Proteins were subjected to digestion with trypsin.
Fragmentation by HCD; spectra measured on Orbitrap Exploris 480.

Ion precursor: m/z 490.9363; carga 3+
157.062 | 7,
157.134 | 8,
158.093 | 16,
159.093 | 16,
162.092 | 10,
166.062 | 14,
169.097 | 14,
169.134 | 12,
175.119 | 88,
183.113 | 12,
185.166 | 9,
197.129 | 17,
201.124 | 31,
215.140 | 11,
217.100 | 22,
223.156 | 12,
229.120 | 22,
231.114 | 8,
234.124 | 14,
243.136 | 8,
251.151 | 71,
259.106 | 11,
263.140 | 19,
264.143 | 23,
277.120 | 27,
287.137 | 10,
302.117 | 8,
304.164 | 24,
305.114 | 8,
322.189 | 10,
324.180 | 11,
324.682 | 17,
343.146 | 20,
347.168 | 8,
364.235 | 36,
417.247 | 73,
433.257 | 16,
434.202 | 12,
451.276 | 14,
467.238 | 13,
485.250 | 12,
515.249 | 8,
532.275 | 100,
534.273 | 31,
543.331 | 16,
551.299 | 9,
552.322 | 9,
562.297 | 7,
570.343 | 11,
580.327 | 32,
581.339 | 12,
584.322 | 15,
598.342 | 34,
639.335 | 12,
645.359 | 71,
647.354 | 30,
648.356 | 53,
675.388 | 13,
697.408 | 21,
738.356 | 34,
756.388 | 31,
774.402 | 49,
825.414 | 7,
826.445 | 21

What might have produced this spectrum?
IHISFVELDLER, probability 99%

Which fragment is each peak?
y4 532.275, y1 175.119, y3 417.247, b2 251.151, y5 645.359, y6 774.402, b3 364.235, b5 598.342, b5-H2O 580.327, int(IS) 201.124, y6-H2O 756.388, y2 304.164, int(VE) 229.120, b7 826.445, b6 697.408, b4-H2O 433.257, y1-NH3 158.093, b10^2 584.322, int(IS-H2O) 183.113, int(HISF) 485.250, a2 223.156, int(EL-CO) 215.140, a5 570.343, y2-NH3 287.137, y4-NH3 515.249, int(EL) 243.136